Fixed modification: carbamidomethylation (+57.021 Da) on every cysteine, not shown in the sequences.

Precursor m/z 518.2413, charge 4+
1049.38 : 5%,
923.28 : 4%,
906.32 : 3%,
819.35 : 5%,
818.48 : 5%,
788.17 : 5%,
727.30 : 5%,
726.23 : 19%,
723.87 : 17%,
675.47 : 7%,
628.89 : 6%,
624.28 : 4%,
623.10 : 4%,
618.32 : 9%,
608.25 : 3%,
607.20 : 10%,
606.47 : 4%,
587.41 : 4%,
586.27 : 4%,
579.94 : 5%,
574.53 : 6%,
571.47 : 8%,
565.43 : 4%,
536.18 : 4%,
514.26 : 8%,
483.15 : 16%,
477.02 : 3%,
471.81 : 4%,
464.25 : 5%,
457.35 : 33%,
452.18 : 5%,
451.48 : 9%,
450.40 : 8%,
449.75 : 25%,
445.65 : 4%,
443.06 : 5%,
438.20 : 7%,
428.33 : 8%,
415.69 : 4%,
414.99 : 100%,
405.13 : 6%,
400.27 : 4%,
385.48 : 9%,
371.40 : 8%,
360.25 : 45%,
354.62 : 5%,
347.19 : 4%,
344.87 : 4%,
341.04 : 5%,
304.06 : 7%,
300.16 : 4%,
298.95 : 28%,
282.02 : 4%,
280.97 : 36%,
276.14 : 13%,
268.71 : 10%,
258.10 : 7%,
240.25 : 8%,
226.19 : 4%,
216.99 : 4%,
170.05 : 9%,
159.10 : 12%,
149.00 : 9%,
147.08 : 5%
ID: WATHGAPSDVNAHPHTDEK
Match probability: 0.99
Molecular formula: C89H128N28O30; Calculated monoisotopic mass: 2068.9351 Da; Error: +0.5 ppm; Cleavages seen: 7 of 18; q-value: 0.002; Source protein: Glutamine--fructose-6-phosphate aminotransferase [isomerizing] (glmS, D6GSZ2); Order not fixed by the main ion series: W1-T3, H4-A6, S8-D9, V10-H13, P14-D17
Fragment assignments: y1 147.08; y2 276.14; y6 726.23; y10++ 574.53; y12++ 675.47; y13++ 723.87; y13+++ 483.15; y16+++ 571.47; b6 624.28; b9 923.28; imm W 159.10; y6 iso1 727.30

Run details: Taxonomy: Filifactor alocis. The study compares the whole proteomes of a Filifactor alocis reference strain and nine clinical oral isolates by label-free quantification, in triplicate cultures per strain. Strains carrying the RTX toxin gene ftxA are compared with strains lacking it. Digestion was done with trypsin. Data were collected with HCD fragmentation on Orbitrap Fusion. Fragment m/z values are accurate only to about 0.5.